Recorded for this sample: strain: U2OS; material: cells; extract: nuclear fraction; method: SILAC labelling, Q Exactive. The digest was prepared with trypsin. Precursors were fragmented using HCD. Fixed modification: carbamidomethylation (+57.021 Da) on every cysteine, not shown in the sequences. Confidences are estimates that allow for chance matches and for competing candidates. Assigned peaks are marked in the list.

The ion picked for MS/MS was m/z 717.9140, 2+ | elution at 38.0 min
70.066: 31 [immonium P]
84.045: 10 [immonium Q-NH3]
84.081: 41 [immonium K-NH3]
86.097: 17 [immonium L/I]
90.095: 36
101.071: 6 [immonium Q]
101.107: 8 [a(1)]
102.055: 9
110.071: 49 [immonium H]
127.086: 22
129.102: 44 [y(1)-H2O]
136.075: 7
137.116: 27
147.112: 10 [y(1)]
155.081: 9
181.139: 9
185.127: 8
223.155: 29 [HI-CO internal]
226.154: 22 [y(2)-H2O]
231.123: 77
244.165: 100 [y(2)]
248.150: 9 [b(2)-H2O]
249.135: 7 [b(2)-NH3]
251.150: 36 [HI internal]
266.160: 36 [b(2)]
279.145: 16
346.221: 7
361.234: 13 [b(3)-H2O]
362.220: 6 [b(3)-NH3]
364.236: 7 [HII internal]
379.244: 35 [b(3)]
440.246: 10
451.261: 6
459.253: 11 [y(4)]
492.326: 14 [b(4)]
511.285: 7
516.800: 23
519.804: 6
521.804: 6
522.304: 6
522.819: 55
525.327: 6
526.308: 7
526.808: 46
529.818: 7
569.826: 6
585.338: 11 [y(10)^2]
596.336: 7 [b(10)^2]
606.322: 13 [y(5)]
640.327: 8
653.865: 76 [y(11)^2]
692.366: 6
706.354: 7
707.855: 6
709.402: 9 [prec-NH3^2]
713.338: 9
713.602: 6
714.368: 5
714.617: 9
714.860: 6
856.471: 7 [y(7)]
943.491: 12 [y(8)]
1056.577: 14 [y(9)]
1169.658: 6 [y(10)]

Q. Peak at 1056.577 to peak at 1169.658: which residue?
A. It works out to 113.081, which fits leucine or isoleucine (L/I) (residue mass 113.084).

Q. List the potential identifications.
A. KHIISHLFSQPK
Certainty: confident
Other contenders: -

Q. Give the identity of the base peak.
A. m/z 244.165 is due to y(2), that is, the last 2 residues (PK), charge 1+.

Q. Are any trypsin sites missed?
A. 1 altogether: after K1.